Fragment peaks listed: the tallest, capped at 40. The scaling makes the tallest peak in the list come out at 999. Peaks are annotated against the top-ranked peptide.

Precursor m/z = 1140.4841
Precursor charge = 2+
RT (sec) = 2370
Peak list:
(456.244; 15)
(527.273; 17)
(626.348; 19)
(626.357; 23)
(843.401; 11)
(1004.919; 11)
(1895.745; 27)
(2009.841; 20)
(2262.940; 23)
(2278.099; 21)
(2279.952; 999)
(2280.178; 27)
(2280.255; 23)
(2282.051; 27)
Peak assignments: y17 (1895.745), y18++ (1004.919), b5 (456.244), b7 (626.348), b9 (843.401), p (2279.952)
Interpretation: VGDLAAVGC(+57.02)LVDSC(+57.02)GHC(+57.02)DSC(+57.02)K (90%)
Precursor mass error: +4.3 ppm; Share of listed intensity explained: 86%

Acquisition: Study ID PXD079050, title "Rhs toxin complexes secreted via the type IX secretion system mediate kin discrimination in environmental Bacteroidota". The biological material was derived from Chryseobacterium nematophagum. The digestion used trypsin. Measurements were performed with timsTOF HT as the instrument.